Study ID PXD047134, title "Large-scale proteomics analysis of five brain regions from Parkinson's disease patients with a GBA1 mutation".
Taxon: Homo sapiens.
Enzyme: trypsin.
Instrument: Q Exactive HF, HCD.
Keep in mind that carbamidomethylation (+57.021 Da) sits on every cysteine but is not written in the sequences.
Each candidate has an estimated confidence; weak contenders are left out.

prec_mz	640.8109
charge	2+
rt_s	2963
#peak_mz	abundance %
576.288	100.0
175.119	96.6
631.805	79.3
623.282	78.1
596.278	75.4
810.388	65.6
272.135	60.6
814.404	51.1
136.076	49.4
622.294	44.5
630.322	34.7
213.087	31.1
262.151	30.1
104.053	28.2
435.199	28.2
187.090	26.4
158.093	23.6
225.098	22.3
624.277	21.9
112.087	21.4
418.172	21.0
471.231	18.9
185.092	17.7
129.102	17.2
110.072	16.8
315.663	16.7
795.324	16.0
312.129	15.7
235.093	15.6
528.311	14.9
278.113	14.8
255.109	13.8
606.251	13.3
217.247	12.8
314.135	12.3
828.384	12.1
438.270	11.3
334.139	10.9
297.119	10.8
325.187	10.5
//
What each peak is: 175.119 = y1, 810.388 = y8, 576.288 = y11 2+, 471.231 = b4, 158.093 = y1-NH3, 272.135 = y3-NH3, 435.199 = y4-NH3, 297.119 = b3-H2O, 631.805 = parent-H2O 2+, 278.113 = int(GYG), 112.087 = imm. R-NH3, 136.076 = imm. Y
Best match: EGQRPGFGYGGR - moderate